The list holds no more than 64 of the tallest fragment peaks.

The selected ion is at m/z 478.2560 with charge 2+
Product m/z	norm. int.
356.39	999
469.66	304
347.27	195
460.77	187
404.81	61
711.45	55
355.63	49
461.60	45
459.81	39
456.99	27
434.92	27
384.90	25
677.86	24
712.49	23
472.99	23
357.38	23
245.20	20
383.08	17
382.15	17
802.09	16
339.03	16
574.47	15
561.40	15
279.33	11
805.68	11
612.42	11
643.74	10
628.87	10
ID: FPHSAHQK[+4.0251]
ID confidence: secure, 99%
Could also be: nothing close
PTMs: a SILAC label on K8
Precursor error: +0.1 ppm
Matched intensity: 73%
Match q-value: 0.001
Organism: Homo sapiens
Explained peaks: 279.33 y2; 347.27 y6-H2O^2+; 356.39 y6^2+; 404.81 y7^2+; 469.66 p-H2O^2+; 711.45 y6; 712.49 y6 iso1

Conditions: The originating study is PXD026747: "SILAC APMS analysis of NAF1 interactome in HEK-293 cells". Sample organism: Homo sapiens. Experimental condition: strain: Flp-In T-REx 293; material: cells; time: 3 h induction. Proteolysis: trypsin. Instrument = LTQ Orbitrap Elite. Fragment masses are of low resolution, good to about 0.5 m/z.